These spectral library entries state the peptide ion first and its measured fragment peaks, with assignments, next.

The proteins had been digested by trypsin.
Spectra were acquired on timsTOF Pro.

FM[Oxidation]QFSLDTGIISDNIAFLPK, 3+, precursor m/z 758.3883
244.163 ... 6 (y2+)
348.188 ... 4 (internal FSL)
357.247 ... 11 (y3+)
419.154 ... 4
423.166 ... 21 (b3+)
430.192 ... 5 (internal ISDN)
446.237 ... 4 (internal NIAF)
463.221 ... 7
501.228 ... 6
504.316 ... 12 (y4+)
522.226 ... 5
526.246 ... 6
542.236 ... 8
543.242 ... 8
559.306 ... 7 (y10++)
561.265 ... 7
570.236 ... 28 (b4+)
575.353 ... 21 (y5+)
578.776 ... 6
581.233 ... 5
596.295 ... 4
611.263 ... 5
614.313 ... 5
620.304 ... 4
631.277 ... 9
639.258 ... 6 (b5-H2O+)
639.318 ... 4
641.262 ... 5
648.294 ... 9
657.269 ... 23 (b5+)
671.780 ... 5
674.353 ... 4
688.436 ... 6 (y6+)
693.792 ... 5
707.354 ... 7
716.355 ... 6
732.317 ... 6
734.322 ... 6
742.359 ... 6 (a6+)
744.355 ... 10
750.333 ... 6
752.331 ... 15 (b6-H2O+)
761.381 ... 24
770.353 ... 11 (b6+)
802.480 ... 14 (y7+)
809.352 ... 5
827.361 ... 4
843.323 ... 4
857.439 ... 4
874.465 ... 12
895.363 ... 5
917.503 ... 31 (y8+)
961.438 ... 6
968.430 ... 12
986.513 ... 7
1004.539 ... 100 (y9+)
1004.615 ... 7
1025.436 ... 44 (b9-H2O+)
1043.448 ... 33 (b9+)
1099.603 ... 6 (y10-H2O+)
1117.623 ... 39 (y10+)
1157.533 ... 8
1287.718 ... 4 (y12+)
1357.559 ... 5
Confidence in the match: 99%

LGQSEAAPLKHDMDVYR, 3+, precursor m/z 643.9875
253.091 ... 3 (internal HD)
310.103 ... 6
339.240 ... 6 (internal PLK)
385.133 ... 3
390.104 ... 3
399.150 ... 3
429.653 ... 3
431.272 ... 3
437.248 ... 16 (y3+)
448.897 ... 5
463.742 ... 4
466.299 ... 4
468.732 ... 3
469.198 ... 3
488.648 ... 3
491.228 ... 5
509.348 ... 4
519.333 ... 4
529.670 ... 3
537.335 ... 15
552.269 ... 3 (y4+)
554.180 ... 3
574.174 ... 7
582.276 ... 3
588.794 ... 4 (y9++)
591.830 ... 3
604.194 ... 10
604.810 ... 3
605.693 ... 4
620.705 ... 4
623.247 ... 3
623.705 ... 3
629.350 ... 4
631.846 ... 3
634.822 ... 3
637.320 ... 63 (y10++)
649.204 ... 3
664.340 ... 4
672.837 ... 19 (y11++)
683.319 ... 18 (y5+)
709.855 ... 3
754.376 ... 3 (b8+)
764.373 ... 5 (y13-NH3++)
798.340 ... 21 (y6+)
800.348 ... 4
816.397 ... 27 (y14++)
829.372 ... 4
834.365 ... 3
880.429 ... 6 (y15++)
900.423 ... 4 (y16-NH3++)
935.396 ... 60
935.411 ... 6 (y7+)
984.476 ... 3
997.311 ... 6
1063.496 ... 14
1063.500 ... 5 (y8+)
1226.394 ... 6
1273.632 ... 100 (y10+)
1415.707 ... 16 (y12+)
1544.748 ... 13 (y13+)
1631.784 ... 55 (y14+)
1724.799 ... 9
1741.813 ... 14 (y15-H2O+)
1816.863 ... 27 (y16+)
Confidence in the match: 99%

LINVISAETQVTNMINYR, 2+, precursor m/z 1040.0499
338.183 ... 11 (y2+)
341.218 ... 41 (b3+)
412.291 ... 23 (a4+)
426.163 ... 17
430.230 ... 13 (internal TQVT)
440.286 ... 78 (b4+)
452.221 ... 39 (y3+)
452.247 ... 6
525.374 ... 11 (a5+)
535.291 ... 6
553.370 ... 48 (b5+)
565.309 ... 26 (y4+)
571.714 ... 10
580.339 ... 17
628.728 ... 6
640.408 ... 15 (b6+)
642.390 ... 11
652.379 ... 9
663.327 ... 6
693.425 ... 23 (b7-H2O+)
696.343 ... 16 (y5+)
709.549 ... 6
711.435 ... 12 (b7+)
713.248 ... 22
715.351 ... 7
722.770 ... 13
723.760 ... 14
727.399 ... 18
758.310 ... 6
766.372 ... 8
770.439 ... 7
772.298 ... 13
781.799 ... 10
785.294 ... 11
810.395 ... 57 (y6+)
816.306 ... 7
820.404 ... 18 (y14++)
840.476 ... 31 (b8+)
880.406 ... 33
909.460 ... 10
911.439 ... 79 (y7+)
918.455 ... 6 (y16-NH3++)
941.532 ... 27 (b9+)
941.750 ... 7
969.112 ... 7
974.999 ... 11 (y17-NH3++)
1010.499 ... 7 (y8+)
1011.586 ... 14
1079.569 ... 16
1168.700 ... 6
1239.608 ... 6 (y10+)
1256.454 ... 6
1265.626 ... 12
1368.655 ... 15 (y11+)
1387.506 ... 27
1438.694 ... 23
1526.732 ... 17 (y13+)
1528.723 ... 9
1532.449 ... 7
2024.010 ... 11
2061.068 ... 59
2077.960 ... 91
2079.088 ... 100 (p+)
2082.023 ... 26
Confidence in the match: 99%

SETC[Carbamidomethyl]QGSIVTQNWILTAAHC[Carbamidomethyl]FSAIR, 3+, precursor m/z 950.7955
318.150 ... 6
344.154 ... 8 (internal TQN)
390.136 ... 7
431.246 ... 6
445.718 ... 6 (y7++)
446.219 ... 7
460.149 ... 19 (b4-H2O+)
601.208 ... 6
606.217 ... 17 (b5+)
608.225 ... 5
623.823 ... 6 (y11++)
624.323 ... 11
625.299 ... 5
629.201 ... 14
644.848 ... 8
737.657 ... 5
745.483 ... 5
750.275 ... 7 (b7+)
755.826 ... 8
829.419 ... 23
839.735 ... 6
841.424 ... 6
863.353 ... 5 (b8+)
864.347 ... 6
864.969 ... 7
873.762 ... 8
879.438 ... 30
879.812 ... 6
880.119 ... 7
891.422 ... 7
903.983 ... 9
904.195 ... 6
934.113 ... 8
938.781 ... 16
942.430 ... 6
944.420 ... 6 (b9-H2O+)
946.976 ... 6
961.461 ... 6 (y8+)
971.005 ... 6
979.695 ... 7
996.018 ... 18
1061.494 ... 7
1070.471 ... 9
1116.072 ... 8
1133.553 ... 35 (y10+)
1143.506 ... 6
1187.109 ... 13 (y21++)
1246.624 ... 5 (y11+)
1259.127 ... 7
1305.570 ... 6 (b12+)
1888.941 ... 73 (y16+)
1988.008 ... 70 (y17+)
2101.098 ... 44 (y18+)
2188.143 ... 43 (y19+)
2227.141 ... 13 (y20-H2O+)
2245.156 ... 100 (y20+)
2356.196 ... 15 (y21-NH3+)
2374.208 ... 42
2533.235 ... 73 (y22+)
2634.295 ... 42 (y23+)
2832.369 ... 80
2835.318 ... 25
2849.472 ... 31
2850.345 ... 47 (p+)
Confidence in the match: 99%

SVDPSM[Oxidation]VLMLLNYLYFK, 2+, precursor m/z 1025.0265
336.136 ... 2
340.147 ... 2
378.370 ... 2
457.244 ... 9 (y3+)
468.184 ... 2
492.185 ... 2
544.283 ... 3
546.222 ... 7
546.279 ... 2
548.230 ... 2
570.327 ... 3 (y4+)
571.264 ... 2
615.242 ... 5 (b6-H2O+)
633.252 ... 3 (b6+)
645.287 ... 3
646.328 ... 2
653.222 ... 2
675.508 ... 2
715.300 ... 2
732.323 ... 10 (b7+)
733.386 ... 7 (y5+)
734.350 ... 2
740.893 ... 2
765.345 ... 3
769.853 ... 2
788.402 ... 3
810.354 ... 3
828.390 ... 2
842.956 ... 2
845.407 ... 4 (b8+)
847.426 ... 9 (y6+)
849.429 ... 3
896.910 ... 2
903.423 ... 11
912.099 ... 3
960.518 ... 23 (y7+)
970.951 ... 2
977.432 ... 3
981.820 ... 2
989.610 ... 2
993.522 ... 4
994.898 ... 2
1004.978 ... 2
1007.495 ... 4
1008.785 ... 4
1016.019 ... 5 (p-H2O++)
1017.504 ... 4
1020.154 ... 2
1027.566 ... 2
1027.722 ... 3
1073.594 ... 8 (y8+)
1079.172 ... 3
1159.995 ... 2
1204.636 ... 15 (y9+)
1204.664 ... 2
1317.719 ... 4 (y10+)
1416.793 ... 2 (y11+)
1488.680 ... 2
1747.909 ... 54 (y14+)
1862.937 ... 29 (y15+)
1984.087 ... 6
2049.034 ... 100 (p+)
2049.937 ... 13
2142.014 ... 6
Confidence in the match: 99%